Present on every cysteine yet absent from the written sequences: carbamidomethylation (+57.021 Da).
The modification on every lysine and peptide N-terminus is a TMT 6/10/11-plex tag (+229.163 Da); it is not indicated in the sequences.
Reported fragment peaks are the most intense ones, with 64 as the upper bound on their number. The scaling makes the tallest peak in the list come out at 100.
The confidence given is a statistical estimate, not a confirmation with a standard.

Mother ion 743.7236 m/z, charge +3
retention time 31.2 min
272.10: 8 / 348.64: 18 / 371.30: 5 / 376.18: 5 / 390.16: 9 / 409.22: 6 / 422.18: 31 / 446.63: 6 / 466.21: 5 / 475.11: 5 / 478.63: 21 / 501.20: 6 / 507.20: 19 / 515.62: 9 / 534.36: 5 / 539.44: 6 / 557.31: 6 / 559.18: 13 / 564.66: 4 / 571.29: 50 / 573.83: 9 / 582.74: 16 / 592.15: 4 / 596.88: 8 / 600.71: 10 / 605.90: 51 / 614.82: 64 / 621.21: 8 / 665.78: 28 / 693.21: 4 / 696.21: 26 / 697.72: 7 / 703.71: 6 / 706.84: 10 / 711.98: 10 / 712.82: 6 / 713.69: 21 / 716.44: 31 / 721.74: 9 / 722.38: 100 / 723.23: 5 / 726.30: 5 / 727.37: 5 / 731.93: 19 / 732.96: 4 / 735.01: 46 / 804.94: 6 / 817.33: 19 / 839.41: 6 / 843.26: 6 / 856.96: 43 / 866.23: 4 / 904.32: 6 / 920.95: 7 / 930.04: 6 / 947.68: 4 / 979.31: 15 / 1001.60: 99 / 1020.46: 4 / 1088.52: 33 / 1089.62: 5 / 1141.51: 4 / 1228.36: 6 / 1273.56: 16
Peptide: SLEHM[Oxidation]LGQSPSPVSYVPR
Match confidence: very high
Mods: oxidation on M5; Molecular formula: C95[13C]4H158N25[15N]O30S; Calculated mass: 2228.1462 Da; Intensity explained: 55%; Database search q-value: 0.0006; Observed mass: 2228.149 Da; Cleavage: one end was not made by the enzyme; Residues whose order the peaks leave open: S1-E3, P12-V13, S14-Y15, P17-R18
Peak assignments: y9 = 1001.60, b9++ = 614.82, b9-H2O++ = 605.90, b8++ = 571.29, y10 = 1088.52, b5++ = 422.18, b4 = 696.21, b6++ = 478.63, b7++ = 507.20, y7 = 817.33, b4++ = 348.64, y12 = 1273.56, b16++ = 979.31, b3 = 559.18, y16+++ or y11-NH3++ = 600.71, b11++ = 706.84, y5 = 621.21, y2 = 272.10, b15-H2O++ = 920.95, b11-H2O++ = 697.72, b13++ = 804.94, y8 = 904.32, b14-H2O++ = 839.41, b5 = 843.26, y9++ = 501.20, b15++ = 930.04, y7++ = 409.22, y10 iso1 = 1089.62, b8 = 1141.51

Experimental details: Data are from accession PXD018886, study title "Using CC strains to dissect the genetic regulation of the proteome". The biological material was derived from Mus musculus. The sample: material: liver; strain: Collaborative Cross inbred strains (mixed); mixed: 10 Collaborative Cross mice of both sexes plus pooled reference channel. The protease used was trypsin. Spectra from Orbitrap Fusion Lumos, fragmentation method CID. Expect fragment mass errors of up to 0.5 m/z.